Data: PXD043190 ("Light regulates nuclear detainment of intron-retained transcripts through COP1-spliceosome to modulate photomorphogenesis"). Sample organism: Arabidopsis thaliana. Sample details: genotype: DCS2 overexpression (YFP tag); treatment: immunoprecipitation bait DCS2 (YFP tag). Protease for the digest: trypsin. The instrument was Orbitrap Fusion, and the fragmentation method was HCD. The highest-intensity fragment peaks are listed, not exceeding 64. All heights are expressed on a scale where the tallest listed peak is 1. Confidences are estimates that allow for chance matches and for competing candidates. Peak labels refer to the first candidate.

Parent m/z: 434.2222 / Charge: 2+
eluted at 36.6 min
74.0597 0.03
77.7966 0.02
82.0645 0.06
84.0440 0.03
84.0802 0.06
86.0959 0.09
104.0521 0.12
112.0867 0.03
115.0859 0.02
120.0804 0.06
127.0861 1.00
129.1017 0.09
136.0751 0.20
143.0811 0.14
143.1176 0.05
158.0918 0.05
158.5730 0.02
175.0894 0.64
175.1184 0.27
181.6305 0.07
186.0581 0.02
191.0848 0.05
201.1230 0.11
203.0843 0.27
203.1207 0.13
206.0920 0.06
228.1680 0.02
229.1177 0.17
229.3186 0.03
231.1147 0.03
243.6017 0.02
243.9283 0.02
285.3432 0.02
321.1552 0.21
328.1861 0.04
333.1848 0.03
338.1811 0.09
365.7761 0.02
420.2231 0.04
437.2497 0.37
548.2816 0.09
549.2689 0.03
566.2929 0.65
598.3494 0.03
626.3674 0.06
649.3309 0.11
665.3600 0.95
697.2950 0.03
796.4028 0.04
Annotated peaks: 665.3600 is y5 | 566.2929 is y4 | 175.0894 is a2 | 437.2497 is y3 | 203.0843 is b2 | 175.1184 is y1 | 321.1552 is y2-NH3 | 136.0751 is imm(Y) | 229.1177 is internal VE | 203.1207 is internal MV-CO | 104.0521 is imm(M) | 201.1230 is internal VE-CO | 338.1811 is y2 | 548.2816 is y4-H2O | 158.0918 is y1-NH3 | 420.2231 is y3-NH3 | 796.4028 is y6 | 328.1861 is internal VEV | 112.0867 is imm(R-NH3) | 84.0440 is imm(E-H2O) | 333.1848 is y5++ | 231.1147 is internal MV | 549.2689 is y4-NH3
Best match: AMVEVYR (almost certain)
Calculated mass: 866.4320 Da
Explained intensity: 67%
Cleavages seen: 6 of 6
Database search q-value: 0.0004
Measured neutral mass: 866.430 Da
Residues the ladder does not order: none